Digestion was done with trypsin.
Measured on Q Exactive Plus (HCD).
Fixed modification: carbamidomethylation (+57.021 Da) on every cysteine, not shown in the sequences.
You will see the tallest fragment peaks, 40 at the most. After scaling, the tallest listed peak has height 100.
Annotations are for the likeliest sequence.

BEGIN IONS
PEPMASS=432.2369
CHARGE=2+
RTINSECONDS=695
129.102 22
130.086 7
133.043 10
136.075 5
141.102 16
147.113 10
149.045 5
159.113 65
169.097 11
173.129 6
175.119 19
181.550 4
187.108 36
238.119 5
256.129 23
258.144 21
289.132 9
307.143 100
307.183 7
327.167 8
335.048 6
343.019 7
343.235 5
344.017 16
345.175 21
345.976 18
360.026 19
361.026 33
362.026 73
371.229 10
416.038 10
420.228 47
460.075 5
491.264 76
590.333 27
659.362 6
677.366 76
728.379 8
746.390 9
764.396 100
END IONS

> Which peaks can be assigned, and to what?
y1 147.113; y2 307.143; y3 420.228; y4 491.264; y5 590.333; y6 677.366; y7 764.396; b2 187.108; y1-H2O 129.102; y1-NH3 130.086; y2-H2O 289.132; y7-H2O 746.390; b2-H2O 169.097; b3-H2O 256.129; a2 159.113; int(SVA) 258.144; int(SSVA) 345.175; int(SVAL) 371.229; imm(C(cam)) 133.043

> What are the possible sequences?
VSSVALCK (prob. 99%)

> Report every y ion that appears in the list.
y1, y2, y3, y4, y5, y6 and y7.